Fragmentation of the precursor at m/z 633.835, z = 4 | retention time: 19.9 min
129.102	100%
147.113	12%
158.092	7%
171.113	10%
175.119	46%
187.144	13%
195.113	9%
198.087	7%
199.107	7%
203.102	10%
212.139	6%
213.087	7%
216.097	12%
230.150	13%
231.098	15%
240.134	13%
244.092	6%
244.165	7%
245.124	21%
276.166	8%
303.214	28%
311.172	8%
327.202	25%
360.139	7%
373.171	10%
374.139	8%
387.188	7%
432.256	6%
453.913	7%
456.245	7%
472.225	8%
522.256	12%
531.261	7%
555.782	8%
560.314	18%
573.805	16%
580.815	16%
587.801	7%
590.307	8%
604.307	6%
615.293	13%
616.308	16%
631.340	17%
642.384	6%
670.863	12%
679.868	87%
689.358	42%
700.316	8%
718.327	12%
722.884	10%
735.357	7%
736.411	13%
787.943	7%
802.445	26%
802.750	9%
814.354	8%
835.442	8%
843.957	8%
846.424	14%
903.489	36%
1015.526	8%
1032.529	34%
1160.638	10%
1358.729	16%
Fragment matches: 175.119 [y1+ +R] | 303.214 [y2+ +K] | 432.256 [y3+ +E] | 560.314 [y4+ +Q] | 689.358 [y5+ +E] | 802.445 [y6+ +I] | 903.489 [y7+ +T] | 1032.529 [y8+ +E] | 1160.638 [y9+ +K] | 580.815 [y9++] | 631.340 [y10++ +T] | 1358.729 [y11+ +P] | 679.868 [y11++] | 736.411 [y12++ +L] | 843.957 [y14++ +NT] | 230.150 [b2+ +KT] | 718.327 [b6+] | 846.424 [b7+ +K] | 531.261 [b9++ +NT] | 587.801 [b10++ +L] | 158.092 [y1-NH3+] | 670.863 [y11-H2O++] | 835.442 [y14-NH3++] | 212.139 [b2-H2O+] | 700.316 [b6-H2O+] | 472.225 [b8-NH3++] | 522.256 [b9-H2O++] | 171.113 [int PT-CO] | 198.087 [int NT-H2O] | 199.107 [int PT] | 203.102 [int TE-CO] | 213.087 [int TE-H2O] | 216.097 [int NT] | 231.098 [int TE] | 327.202 [int PTK] | 360.139 [int ETQ(deam)] | 387.188 [int Q(deam)EK] | 456.245 [int PTKE]
Candidate peptides:
#1 KTETQ(deam)EKNTLPTKETIEQEKR | firm, 99%
Chemical formula: C106H182N30O41
Matched intensity: 65%
Protein: Thymosin beta-10 (TMSB10, P63313)
Precursor neutral mass: 2531.311 Da

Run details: Taxon: Homo sapiens. Conditions of this sample: clinical group: histologically normal; time: fetal; material: ovary; extract: basic reversed-phase peptide fractionation; method: basic reversed-phase fractionation, LTQ Orbitrap Elite; fraction: 11. Digestion was done with trypsin. Precursors were fragmented using HCD.